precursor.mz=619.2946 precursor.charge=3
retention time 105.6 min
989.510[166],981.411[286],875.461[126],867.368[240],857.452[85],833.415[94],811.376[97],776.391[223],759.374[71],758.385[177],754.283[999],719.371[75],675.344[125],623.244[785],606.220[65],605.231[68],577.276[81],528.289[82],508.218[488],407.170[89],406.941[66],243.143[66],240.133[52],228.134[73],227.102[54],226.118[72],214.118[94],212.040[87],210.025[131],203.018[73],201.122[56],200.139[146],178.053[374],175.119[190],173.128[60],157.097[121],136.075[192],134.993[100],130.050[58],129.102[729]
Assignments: a2 129.10; b2 157.10; internal TV-28 173.13; y1 175.12; internal NI-28 200.14; internal TV 201.12; internal VN 214.12; internal NI 228.13; a3 243.14; y3 407.17; y4 508.22; y5-18 605.23; y5-17 606.22; y5 623.24; b6 675.34; y6 754.28; b7-18 758.39; b7 776.39; b8-18 857.45; y7 867.37; b8 875.46; y8 981.41; b9 989.51
Possible sequences: {"GVNKEFTVNIMDTCER": "very high, 99%"}
Modifications: none; Molecular formula: C77H126N22O27S2; Calculated mass: 1854.8604 Da; Precursor error: +0.8 ppm; Bonds covered: 10 of 15; Observed mass: 1854.862 Da

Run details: Species listed for the study: Homo sapiens and Mus musculus. Peptides were produced with trypsin as the protease. MS/MS acquired on Q Exactive.